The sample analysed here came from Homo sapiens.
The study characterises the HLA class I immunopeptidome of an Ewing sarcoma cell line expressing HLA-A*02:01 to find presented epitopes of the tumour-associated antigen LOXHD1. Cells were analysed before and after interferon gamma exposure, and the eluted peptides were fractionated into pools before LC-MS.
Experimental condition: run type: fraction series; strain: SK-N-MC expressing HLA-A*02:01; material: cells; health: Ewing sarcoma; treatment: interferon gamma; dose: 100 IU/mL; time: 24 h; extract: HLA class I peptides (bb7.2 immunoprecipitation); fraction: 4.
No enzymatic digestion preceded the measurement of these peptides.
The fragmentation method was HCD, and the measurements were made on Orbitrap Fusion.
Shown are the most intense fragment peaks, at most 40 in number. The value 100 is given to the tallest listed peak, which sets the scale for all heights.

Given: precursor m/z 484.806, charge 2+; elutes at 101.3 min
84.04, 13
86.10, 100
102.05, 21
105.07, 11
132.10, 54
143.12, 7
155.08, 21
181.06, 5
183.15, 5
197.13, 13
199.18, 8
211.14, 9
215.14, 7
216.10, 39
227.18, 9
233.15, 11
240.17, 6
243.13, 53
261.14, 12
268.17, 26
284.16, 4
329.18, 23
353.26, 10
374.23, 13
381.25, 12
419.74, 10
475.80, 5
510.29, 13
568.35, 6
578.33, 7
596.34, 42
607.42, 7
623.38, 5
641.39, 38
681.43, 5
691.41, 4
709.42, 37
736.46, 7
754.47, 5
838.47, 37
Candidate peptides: {"TLLLPGLEL": 0.90, "LLAPLVETL": 0.10}
The fragments do not clearly separate these candidates.
Modified residues: none
Monoisotopic mass: 967.5954 Da
Matched intensity: 62%
Backbone bonds with an ion: 5 of 8
Observed mass: 967.597 Da
Assignments (first sequence):
m/z 132.10: y1
m/z 261.14: y2
m/z 374.23: y3
m/z 641.39: y6
m/z 754.47: y7
m/z 215.14: b2
m/z 243.13: y2-H2O
m/z 510.29: y5-H2O
m/z 623.38: y6-H2O
m/z 736.46: y7-H2O
m/z 197.13: b2-H2O
m/z 475.80: precursor-H2O(2+)
m/z 155.08: internal-PG
m/z 183.15: internal-LP-CO
m/z 199.18: internal-LL-CO
m/z 211.14: internal-LP
m/z 227.18: internal-LL
m/z 268.17: internal-LPG
m/z 381.25: internal-LLPG
m/z 84.04: Imm-E-H2O
m/z 86.10: Imm-L/I
m/z 102.05: Imm-E